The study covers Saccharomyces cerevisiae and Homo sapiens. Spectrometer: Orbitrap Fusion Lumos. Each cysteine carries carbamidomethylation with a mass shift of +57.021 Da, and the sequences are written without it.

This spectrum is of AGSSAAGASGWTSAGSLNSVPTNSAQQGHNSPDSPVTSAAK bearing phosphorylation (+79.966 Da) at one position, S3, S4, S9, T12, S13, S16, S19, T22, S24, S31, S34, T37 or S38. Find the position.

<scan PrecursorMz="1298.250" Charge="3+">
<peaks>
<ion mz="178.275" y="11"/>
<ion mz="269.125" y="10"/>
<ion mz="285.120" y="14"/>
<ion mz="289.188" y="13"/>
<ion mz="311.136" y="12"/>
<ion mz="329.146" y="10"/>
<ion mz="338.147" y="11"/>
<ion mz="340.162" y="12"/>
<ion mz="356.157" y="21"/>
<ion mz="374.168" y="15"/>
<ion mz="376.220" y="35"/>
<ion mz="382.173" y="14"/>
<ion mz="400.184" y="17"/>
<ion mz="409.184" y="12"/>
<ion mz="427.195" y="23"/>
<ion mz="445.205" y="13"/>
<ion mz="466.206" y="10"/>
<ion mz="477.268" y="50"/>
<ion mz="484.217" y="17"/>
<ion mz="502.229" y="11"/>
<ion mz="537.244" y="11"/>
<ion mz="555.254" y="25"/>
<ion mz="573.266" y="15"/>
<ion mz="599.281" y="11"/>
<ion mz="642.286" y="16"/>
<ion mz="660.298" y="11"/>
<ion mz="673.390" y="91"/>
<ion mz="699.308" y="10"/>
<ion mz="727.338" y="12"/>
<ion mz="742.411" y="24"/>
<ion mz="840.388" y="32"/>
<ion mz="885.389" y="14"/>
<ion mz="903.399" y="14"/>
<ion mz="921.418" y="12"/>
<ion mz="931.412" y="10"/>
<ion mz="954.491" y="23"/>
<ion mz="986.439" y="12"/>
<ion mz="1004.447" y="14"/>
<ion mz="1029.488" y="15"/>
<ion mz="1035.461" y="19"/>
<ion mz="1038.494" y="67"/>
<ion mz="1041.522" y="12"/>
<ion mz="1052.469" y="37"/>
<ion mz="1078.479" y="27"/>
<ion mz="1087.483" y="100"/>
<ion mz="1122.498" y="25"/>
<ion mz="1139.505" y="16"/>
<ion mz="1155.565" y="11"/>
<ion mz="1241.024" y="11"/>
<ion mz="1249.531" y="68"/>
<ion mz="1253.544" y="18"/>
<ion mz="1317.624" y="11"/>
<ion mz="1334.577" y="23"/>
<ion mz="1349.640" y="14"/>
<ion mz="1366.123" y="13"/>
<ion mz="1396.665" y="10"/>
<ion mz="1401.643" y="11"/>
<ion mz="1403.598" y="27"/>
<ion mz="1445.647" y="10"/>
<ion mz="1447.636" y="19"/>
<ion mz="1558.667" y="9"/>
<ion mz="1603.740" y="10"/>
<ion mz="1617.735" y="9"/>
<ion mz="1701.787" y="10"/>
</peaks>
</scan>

The modification lies on S34, hence AGSSAAGASGWTSAGSLNSVPTNSAQQGHNSPDS[+79.9663]PVTSAAK. Evidence: y8 at 840.388 and y10 at 1052.469. Fits S34. Does not fit S31. Supporting ion data: y5 at 477.268 and y7 at 673.390. Fit: S34, not T37. Supporting ion data: y4 at 376.220, y5 at 477.268 and y7 at 673.390. Fit: S34, not S38.

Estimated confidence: 99%
Peak annotations:
b4-18: 285.120
y3: 289.188
b5-18: 356.157
b5: 374.168
y4: 376.220
PTNS internal: 400.184
b6-18: 427.195
b6: 445.205
y5: 477.268
b7-18: 484.217
b7: 502.229
b8-18: 555.254
b8: 573.266
PTNSAQ internal: 599.281
b9-18: 642.286
b9: 660.298
y7: 673.390
b10-18: 699.308
y8-98: 742.411
y8: 840.388
b11-18: 885.389
b11: 903.399
y18^2+: 931.412
y10-98: 954.491
b12-18: 986.439
b12: 1004.447
y21-98^2+: 1038.494
y11-98: 1041.522
y10: 1052.469
y21-18^2+: 1078.479
y21^2+: 1087.483
y11: 1139.505
y12-98: 1155.565
y12: 1253.544
y14-98: 1349.640
y27^2+: 1366.123
y28^2+: 1401.643
y14: 1447.636
y15-17: 1558.667
b20-18: 1701.787